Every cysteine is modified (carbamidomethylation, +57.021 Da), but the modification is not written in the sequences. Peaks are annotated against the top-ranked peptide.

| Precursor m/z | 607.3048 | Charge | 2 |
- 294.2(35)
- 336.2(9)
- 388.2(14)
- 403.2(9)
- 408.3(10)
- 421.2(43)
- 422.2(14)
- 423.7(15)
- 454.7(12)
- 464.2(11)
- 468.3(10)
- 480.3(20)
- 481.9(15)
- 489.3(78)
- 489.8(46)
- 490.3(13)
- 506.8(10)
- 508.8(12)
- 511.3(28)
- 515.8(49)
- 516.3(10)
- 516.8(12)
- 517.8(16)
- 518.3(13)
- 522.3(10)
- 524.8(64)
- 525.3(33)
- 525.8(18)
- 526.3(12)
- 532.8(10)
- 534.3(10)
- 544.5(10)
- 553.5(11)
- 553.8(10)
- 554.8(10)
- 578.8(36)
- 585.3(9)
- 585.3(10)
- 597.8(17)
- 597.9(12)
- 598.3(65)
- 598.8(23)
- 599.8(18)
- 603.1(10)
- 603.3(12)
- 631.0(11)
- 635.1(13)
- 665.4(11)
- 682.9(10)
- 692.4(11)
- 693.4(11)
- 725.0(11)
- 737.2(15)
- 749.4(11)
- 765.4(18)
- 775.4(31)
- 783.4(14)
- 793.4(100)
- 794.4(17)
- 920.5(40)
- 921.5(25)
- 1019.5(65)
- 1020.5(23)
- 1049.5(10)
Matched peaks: 294.2: b3, 403.2: y4-H2O, 421.2: y4, 422.2: b4, 489.3: b10++, 522.3: y5, 524.8: b11++, 578.8: y11++, 598.3: parent-H2O++, 692.4: b7, 775.4: b8-H2O or y8-NH3, 793.4: b8, 794.4: b8 13C, 920.5: y9, 921.5: y9 13C, 1019.5: y10, 1020.5: y10 13C
Match: GHVQRGGTPSAF (0.99)
Chemical formula: C52H80N18O16
Mass error: -4.1 ppm
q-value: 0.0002
Neutral mass: 1212.595 Da

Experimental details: The sample material stems from Homo sapiens. Sample conditions: material: neural retina; clinical group: healthy (no visual impairment). Proteins were cut into peptides with chymotrypsin. The instrument was timsTOF Pro 2. Expect fragment mass errors of up to 0.5 m/z.